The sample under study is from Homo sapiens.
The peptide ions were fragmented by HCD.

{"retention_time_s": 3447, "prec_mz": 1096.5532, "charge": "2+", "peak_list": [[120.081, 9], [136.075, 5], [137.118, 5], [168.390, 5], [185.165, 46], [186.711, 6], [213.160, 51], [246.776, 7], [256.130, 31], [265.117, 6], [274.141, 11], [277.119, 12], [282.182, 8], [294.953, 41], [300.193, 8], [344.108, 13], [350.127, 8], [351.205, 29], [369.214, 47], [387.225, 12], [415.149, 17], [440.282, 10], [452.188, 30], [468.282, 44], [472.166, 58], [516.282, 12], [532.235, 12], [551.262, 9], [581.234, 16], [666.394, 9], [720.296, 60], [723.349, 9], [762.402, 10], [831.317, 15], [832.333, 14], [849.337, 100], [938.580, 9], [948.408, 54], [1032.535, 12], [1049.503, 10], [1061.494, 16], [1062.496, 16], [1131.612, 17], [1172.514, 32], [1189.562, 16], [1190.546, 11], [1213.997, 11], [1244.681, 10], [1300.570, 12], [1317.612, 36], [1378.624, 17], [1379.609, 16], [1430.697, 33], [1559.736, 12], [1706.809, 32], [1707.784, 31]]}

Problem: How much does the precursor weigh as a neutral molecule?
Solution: Evaluating 2 × (m/z − 1.00728) gives 2191.092 Da.

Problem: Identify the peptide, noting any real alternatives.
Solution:
1. LVSSVFELQQLVEGHQESY, 99%

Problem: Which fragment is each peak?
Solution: immonium F (120.081), immonium Y (136.075), a2 (185.165), b2 (213.160), internal VSS-H2O (256.130), internal VSS (274.141), internal FE (277.119), b3-H2O (282.182), b3 (300.193), b4-H2O (369.214), b4 (387.225), internal EGHQ (452.188), b5-H2O (468.282), y6 (720.296), b7 (762.402), y7 (849.337), y8 (948.408), y9 (1061.494), y9 isotope (1062.496), b10 (1131.612), y10-NH3 (1172.514), y10 (1189.562), b11 (1244.681), y11 (1317.612), y12 (1430.697), y13 (1559.736), y14 (1706.809)

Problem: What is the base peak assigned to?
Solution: Identity of m/z 849.337: y7 - the last 7 residues (EGHQESY), charge 1+.

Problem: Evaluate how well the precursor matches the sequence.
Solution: Error +5.5 ppm vs. calculated m/z 1096.5471.

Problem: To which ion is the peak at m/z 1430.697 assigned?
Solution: The signal at m/z 1430.697 is annotated y12: the last 12 residues (LQQLVEGHQESY), charge 1+.